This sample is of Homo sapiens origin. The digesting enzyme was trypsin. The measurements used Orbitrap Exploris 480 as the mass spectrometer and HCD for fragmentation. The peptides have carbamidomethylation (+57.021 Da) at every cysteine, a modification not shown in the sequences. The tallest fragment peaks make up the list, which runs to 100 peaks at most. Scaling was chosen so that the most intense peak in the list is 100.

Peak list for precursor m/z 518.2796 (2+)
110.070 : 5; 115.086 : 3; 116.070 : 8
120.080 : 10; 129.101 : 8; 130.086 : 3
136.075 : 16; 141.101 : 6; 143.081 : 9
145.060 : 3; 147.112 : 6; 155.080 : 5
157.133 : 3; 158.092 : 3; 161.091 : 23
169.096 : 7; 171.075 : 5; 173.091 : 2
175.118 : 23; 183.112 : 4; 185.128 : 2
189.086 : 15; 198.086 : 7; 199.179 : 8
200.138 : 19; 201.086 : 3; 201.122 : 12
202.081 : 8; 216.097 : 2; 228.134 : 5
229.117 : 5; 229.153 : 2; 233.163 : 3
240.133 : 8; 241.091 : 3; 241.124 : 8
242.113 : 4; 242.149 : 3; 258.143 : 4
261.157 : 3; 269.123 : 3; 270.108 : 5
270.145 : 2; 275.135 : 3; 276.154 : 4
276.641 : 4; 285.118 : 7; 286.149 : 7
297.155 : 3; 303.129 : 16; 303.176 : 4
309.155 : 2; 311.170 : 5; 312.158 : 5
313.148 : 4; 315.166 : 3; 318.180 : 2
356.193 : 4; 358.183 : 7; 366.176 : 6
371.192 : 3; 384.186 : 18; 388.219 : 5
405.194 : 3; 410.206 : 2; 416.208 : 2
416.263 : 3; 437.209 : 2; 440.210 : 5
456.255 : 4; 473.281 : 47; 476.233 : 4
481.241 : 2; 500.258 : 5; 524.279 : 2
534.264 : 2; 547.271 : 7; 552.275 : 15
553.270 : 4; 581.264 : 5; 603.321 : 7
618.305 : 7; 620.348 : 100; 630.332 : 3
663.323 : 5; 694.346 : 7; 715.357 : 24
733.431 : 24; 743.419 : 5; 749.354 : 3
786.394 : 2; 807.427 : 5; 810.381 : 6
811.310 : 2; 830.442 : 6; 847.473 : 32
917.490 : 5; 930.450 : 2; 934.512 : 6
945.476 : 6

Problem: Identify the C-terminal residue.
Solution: R = arginine.

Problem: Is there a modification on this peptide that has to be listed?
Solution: No, none to report.

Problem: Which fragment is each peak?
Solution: 120.08 is Imm-F, 158.09 is y1-NH3, 161.09 is a2, 171.08 is b2-H2O, 175.12 is y1, 189.09 is b2, 200.14 is int(NI-CO), 202.08 is int(SN), 228.13 is int(NI), 233.16 is int(IF-CO), 242.15 is int(LQ), 261.16 is int(IF), 275.14 is a3, 285.12 is b3-H2O, 286.15 is y2-NH3, 297.16 is int(SNI-H2O), 303.13 is b3, 303.18 is y2, 315.17 is int(SNI), 318.18 is int(IFG), 388.22 is a4, 416.21 is b4, 416.26 is y3, 456.26 is y4-NH3, 473.28 is y4, 603.32 is y5-NH3, 620.35 is y5, 733.43 is y6, 830.44 is y7-NH3, 847.47 is y7, 934.51 is y8

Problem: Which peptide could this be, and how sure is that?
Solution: TSNIFGLQR (confidence 99%)

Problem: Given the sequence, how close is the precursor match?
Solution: The error is -6.0 ppm relative to the theoretical m/z of 518.2827.

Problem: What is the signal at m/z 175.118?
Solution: m/z 175.118 is labelled y1, which refers to the last residue (R), charge 1+.

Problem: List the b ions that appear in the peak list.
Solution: b2, b3 and b4.